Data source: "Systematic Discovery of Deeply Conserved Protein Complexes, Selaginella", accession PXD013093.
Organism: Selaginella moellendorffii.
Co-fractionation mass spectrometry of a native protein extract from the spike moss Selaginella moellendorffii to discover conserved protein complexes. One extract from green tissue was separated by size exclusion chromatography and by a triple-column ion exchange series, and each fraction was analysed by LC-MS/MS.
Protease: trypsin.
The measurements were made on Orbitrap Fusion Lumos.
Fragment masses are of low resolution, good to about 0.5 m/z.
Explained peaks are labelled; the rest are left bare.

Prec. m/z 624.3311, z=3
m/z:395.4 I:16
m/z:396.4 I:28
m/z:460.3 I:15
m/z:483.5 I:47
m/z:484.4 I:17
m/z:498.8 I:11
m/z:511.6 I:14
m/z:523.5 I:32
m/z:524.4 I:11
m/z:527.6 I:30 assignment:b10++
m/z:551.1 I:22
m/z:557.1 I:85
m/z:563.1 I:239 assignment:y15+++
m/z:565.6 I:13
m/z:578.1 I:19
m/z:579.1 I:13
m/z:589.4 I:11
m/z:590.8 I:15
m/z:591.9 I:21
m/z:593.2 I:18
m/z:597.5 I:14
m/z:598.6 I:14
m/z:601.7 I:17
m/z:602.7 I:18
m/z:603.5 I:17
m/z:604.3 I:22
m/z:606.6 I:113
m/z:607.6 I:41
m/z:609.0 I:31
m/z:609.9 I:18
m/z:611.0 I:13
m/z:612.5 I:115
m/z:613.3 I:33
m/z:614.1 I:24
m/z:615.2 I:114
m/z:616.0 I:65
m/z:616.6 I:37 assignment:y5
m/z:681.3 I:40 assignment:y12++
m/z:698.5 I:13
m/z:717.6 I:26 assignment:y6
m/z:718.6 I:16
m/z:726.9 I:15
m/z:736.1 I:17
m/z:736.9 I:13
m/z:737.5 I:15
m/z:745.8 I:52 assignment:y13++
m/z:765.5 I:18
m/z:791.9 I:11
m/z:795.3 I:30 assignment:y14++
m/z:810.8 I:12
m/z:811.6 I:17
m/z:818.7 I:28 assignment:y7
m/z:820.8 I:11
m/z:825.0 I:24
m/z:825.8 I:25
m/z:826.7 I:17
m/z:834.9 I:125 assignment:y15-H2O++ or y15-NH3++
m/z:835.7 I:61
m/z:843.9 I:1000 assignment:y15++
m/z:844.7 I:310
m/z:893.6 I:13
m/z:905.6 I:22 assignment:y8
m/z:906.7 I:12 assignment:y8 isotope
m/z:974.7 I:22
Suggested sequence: GKPVEGFNHSTTTLLNR - almost certain
Mods: none
Calculated mass: 1869.9697 Da
Mass error: +0.9 ppm
Protein: Glucose-6-phosphate isomerase (SELMODRAFT_89539, D8RBX5)
Location: 535-551
Order not fixed by the main ion series: G1-K2, G6-H9, T13-R17